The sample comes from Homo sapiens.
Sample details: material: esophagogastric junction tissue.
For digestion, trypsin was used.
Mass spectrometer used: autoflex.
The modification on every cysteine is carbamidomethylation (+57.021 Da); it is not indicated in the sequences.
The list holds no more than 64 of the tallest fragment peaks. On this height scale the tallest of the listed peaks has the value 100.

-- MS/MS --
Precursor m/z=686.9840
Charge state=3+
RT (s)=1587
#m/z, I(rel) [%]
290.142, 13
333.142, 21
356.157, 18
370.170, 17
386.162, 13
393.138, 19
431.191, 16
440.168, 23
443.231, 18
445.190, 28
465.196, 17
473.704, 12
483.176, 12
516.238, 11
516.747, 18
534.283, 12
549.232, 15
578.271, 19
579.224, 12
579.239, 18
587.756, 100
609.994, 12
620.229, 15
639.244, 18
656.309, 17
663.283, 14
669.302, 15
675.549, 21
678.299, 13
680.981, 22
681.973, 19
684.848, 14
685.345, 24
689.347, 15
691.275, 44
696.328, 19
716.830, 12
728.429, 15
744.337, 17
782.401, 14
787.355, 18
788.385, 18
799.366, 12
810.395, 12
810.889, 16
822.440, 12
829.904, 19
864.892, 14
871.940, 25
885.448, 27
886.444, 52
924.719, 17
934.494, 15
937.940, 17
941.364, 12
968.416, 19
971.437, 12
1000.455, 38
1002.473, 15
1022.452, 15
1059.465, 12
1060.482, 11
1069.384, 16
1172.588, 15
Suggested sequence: HACAHNPTGIDPTPEQWK
Probability correct: 80%
Interpreted peaks: 370.170 int NPTG, 440.168 b4, 443.231 y7^2+, 445.190 b8^2+, 465.196 b9-17^2+, 473.704 b9^2+, 483.176 int CAHN, 579.239 b11-17^2+, 587.756 b11^2+, 678.299 b13-17^2+, 680.981 p-18^3+, 684.848 y12^2+, 691.275 b6, 788.385 y6, 810.395 y14^2+, 885.448 y7, 1000.455 y8, 1059.465 b10